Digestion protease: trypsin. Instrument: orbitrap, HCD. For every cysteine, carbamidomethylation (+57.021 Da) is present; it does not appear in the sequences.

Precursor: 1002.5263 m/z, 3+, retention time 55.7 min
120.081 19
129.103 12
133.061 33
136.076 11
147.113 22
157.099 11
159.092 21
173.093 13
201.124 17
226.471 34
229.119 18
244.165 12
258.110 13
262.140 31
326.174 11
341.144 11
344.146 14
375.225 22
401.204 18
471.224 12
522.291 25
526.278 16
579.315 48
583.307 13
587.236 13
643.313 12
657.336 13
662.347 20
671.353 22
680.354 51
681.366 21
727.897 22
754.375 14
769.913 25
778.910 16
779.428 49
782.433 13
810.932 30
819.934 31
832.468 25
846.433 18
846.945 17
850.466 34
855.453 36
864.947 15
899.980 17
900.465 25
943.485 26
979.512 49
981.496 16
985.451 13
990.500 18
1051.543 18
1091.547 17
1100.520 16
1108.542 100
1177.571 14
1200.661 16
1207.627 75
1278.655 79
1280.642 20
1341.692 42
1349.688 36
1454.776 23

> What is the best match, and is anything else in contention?
#1 LDTALSDARPTTVLTTAAVEEAVTGFLDK (0.99)

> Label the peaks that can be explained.
y(1) (147.113) | y(2) (262.140) | y(3) (375.225) | y(4) (522.291) | y(5) (579.315) | y(6) (680.354) | y(7) (779.428) | y(8) (850.466) | y(9) (979.512) | y(10) (1108.542) | y(11) (1207.627) | y(12) (1278.655) | y(13) (1349.688) | b(2) (229.119) | b(4) (401.204) | b(9) (943.485) | b(13) (1341.692) | b(13)²⁺ (671.353) | b(14) (1454.776) | b(14)²⁺ (727.897) | b(18)²⁺ (899.980) | y(1)-H2O (129.103) | y(6)-H2O (662.347) | y(8)-H2O (832.468) | b(6)-H2O (583.307) | b(15)-NH3²⁺ (769.913) | b(16)-H2O²⁺ (819.934) | b(17)-H2O²⁺ (855.453) | a(2) (201.124) | TA internal (173.093) | F immonium (120.081)

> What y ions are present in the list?
y1, y2, y3, y4, y5, y6, y7, y8, y9, y10, y11, y12 and y13.

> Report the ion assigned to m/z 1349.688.
The peak at m/z 1349.688 belongs to y(13), i.e. the last 13 residues (AAVEEAVTGFLDK), charge 1+.